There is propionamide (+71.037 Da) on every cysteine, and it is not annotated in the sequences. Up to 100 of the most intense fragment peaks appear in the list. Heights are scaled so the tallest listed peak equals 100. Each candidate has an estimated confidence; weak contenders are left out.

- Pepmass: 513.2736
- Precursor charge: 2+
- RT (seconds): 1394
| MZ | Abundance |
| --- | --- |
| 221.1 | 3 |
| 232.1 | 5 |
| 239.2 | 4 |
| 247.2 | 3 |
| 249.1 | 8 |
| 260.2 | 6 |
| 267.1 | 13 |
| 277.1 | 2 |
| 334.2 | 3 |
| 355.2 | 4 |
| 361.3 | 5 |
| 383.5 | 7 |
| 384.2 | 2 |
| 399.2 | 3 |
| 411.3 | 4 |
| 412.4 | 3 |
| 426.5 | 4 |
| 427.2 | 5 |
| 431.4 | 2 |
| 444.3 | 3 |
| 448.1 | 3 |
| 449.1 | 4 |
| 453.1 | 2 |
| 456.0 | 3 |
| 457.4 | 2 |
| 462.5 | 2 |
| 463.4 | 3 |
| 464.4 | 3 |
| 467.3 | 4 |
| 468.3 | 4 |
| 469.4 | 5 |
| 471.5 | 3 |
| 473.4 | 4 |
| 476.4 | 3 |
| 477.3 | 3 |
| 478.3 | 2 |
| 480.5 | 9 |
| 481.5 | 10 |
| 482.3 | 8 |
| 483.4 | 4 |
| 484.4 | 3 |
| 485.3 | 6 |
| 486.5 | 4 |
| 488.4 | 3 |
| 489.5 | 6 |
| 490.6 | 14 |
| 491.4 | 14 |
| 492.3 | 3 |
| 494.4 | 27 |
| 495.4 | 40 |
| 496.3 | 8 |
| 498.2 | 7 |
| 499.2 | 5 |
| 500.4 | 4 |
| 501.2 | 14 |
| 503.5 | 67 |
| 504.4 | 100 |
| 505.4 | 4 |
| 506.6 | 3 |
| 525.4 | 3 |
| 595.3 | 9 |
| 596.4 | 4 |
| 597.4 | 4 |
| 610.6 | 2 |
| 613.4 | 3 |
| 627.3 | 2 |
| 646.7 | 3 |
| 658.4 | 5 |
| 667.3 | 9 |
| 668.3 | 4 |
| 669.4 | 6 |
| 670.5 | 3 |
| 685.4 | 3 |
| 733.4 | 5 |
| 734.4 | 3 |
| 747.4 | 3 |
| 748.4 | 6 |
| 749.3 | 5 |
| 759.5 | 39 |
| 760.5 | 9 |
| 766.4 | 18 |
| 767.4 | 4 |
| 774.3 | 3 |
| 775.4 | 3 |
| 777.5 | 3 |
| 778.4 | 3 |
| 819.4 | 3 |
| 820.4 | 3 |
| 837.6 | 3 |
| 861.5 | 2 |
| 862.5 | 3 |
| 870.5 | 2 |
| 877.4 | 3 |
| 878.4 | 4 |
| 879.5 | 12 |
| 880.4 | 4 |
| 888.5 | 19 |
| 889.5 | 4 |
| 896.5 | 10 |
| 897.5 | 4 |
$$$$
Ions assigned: 239.2: a2 | 260.2: y2 | 267.1: b2 | 473.4: y4 | 504.4: p-H2O++ | 658.4: y6 | 667.3: b6 | 668.3: b6 M+1 | 748.4: b7-H2O | 759.5: y7 | 760.5: y7 M+1 | 766.4: b7 | 767.4: b7 M+1 | 870.5: y8-H2O | 879.5: b8 | 880.4: b8 M+1 | 888.5: y8 | 889.5: y8 M+1
Candidate peptides:
* HETNANVIK - 0.99
Modifications: none | Molecular formula: C43H72N14O15 | Monoisotopic mass: 1024.5302 Da | Precursor error: +2.4 ppm | Cleavages seen: 7 of 8 | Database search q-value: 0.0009 | Order not shown by the fragments: N4-A5

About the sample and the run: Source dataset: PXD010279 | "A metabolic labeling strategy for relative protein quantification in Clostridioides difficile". The sample is from Clostridioides difficile 630. The study establishes 15N metabolic labeling for relative protein quantification in Clostridioides difficile 630Δerm. Cytosolic proteomes of cells grown in complex medium (BHI) and two minimal media (CDMM, CDCM), harvested in late exponential and early stationary phase in biological triplicates, were spiked with a 15N-labelled heavy standard and compared with label-free quantification (NSAF, LFQ). Recorded for this sample: strain: 630Δerm; material: cells; extract: cytosolic protein fraction; medium: brain heart infusion (BHI) complex medium; time: late exponential phase; internal standard: 15N-labelled cells grown on 15N-CDCM. Proteolysis: trypsin. Data were collected with CID fragmentation on LTQ Orbitrap Velos. Fragment m/z values are accurate only to about 0.5.